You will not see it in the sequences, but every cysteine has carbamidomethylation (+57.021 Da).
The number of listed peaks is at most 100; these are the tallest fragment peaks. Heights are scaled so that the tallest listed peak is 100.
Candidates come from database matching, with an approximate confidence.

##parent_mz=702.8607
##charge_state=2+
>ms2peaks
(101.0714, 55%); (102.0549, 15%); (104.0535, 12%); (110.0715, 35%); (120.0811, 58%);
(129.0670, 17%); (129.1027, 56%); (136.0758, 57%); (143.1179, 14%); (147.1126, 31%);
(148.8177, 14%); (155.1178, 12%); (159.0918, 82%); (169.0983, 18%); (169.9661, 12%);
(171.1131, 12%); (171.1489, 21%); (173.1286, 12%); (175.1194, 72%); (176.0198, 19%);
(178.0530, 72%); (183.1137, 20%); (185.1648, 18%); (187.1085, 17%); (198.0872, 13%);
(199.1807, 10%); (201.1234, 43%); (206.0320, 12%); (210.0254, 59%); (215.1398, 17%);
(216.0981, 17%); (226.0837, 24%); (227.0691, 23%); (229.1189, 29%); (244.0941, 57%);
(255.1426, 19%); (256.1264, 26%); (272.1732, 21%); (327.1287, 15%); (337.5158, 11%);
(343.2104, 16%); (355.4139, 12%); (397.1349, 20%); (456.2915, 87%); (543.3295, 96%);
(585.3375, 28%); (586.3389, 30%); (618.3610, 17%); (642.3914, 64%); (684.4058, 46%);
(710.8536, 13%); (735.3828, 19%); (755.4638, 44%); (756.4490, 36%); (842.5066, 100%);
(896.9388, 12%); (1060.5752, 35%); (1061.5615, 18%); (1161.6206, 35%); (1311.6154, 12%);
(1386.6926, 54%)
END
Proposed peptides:
1. QDTSMSLVSPALR | 0.99
Modified residues: none | Formula: C58H101N17O21S | Theoretical neutral mass: 1403.7079 Da | Share of listed intensity explained: 39% | Bond coverage: 8 of 12 | Taxon: Homo sapiens | Precursor neutral mass: 1403.707 Da | Order not shown by the fragments: Q1-D2, S4-M5, P10-L12
Fragment annotation: 101.0714 [a1], 104.0535 [imm M], 175.1194 [y1], 216.0981 [a2], 226.0837 [b2-H2O], 227.0691 [b2-NH3], 244.0941 [b2], 256.1264 [internal-SPA], 327.1287 [b3-H2O], 456.2915 [y4], 543.3295 [y5], 642.3914 [y6], 755.4638 [y7], 842.5066 [y8], 1060.5752 [y10], 1161.6206 [y11]

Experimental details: Digestion enzyme: trypsin. The mass spectrometer was Orbitrap Fusion. Charge deconvolution was applied to those fragments whose charge was readable.